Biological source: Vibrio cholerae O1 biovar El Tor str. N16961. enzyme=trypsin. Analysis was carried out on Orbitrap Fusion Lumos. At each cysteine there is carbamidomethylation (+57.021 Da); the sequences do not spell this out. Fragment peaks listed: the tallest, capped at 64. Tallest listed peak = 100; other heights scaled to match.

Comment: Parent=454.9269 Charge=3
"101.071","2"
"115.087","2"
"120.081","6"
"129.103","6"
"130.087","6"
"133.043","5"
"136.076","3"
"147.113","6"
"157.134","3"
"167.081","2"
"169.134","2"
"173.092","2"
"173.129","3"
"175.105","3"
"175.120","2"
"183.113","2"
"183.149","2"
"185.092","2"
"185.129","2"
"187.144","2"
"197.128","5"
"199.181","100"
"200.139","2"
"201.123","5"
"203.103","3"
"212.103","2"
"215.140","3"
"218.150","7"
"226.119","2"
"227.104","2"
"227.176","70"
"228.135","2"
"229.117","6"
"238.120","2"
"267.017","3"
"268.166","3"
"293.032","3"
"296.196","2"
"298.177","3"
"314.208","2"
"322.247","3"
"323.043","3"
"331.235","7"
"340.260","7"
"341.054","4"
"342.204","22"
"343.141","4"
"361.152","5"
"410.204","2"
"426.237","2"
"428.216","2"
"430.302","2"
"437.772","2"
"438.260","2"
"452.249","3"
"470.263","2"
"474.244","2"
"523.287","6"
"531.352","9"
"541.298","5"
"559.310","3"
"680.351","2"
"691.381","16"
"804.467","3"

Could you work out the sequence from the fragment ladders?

The uncharged mass of the precursor at m/z 454.9269 (3+) is 1361.759 Da.

Start at 19.018 (water plus a proton) and follow the y series from the C-terminus:
y1 147.113: +128.095 = K
y2 218.150: +71.037 = A
y3 331.235: +113.085 = L/I
y4 430.302: +99.067 = V
y5 531.352: +101.050 = T
y6 691.381: +160.029 = C(+57.02)
y7 804.467: +113.086 = L/I
From the end of the y ladder to the whole peptide (MH+): 558.30 = an unresolved gap

Starting from a proton (1.007), the b series reads from the N-terminus:
b2 203.103: +202.096 = a gap, perhaps A + M, or T + T
b? 559.310: +356.207 = an unresolved gap

Putting the steps together: [202.096][356.207]LCTVLAK. This is not a full sequence. Leu and Ile weigh the same, so both are written L.

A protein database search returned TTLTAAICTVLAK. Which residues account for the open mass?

The gap of 202.096 is TT, calculated 202.095.
The gap of 356.207 is LTAA, calculated 356.206.
The peptide's calculated mass is 1361.759 Da.

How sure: 0.99
Matched peaks:
129.103,y1-H2O+
130.087,y1-NH3+
133.043,imm. C(cam)
147.113,y1+
185.092,b2-H2O+
200.139,y2-H2O+
201.123,y2-NH3+
203.103,b2+
218.150,y2+
298.177,b3-H2O+
314.208,y3-NH3+
331.235,y3+
361.152,internal-CTV
430.302,y4+
438.260,y8++
470.263,b5-H2O+
531.352,y5+
541.298,b6-H2O+
559.310,b6+
691.381,y6+
804.467,y7+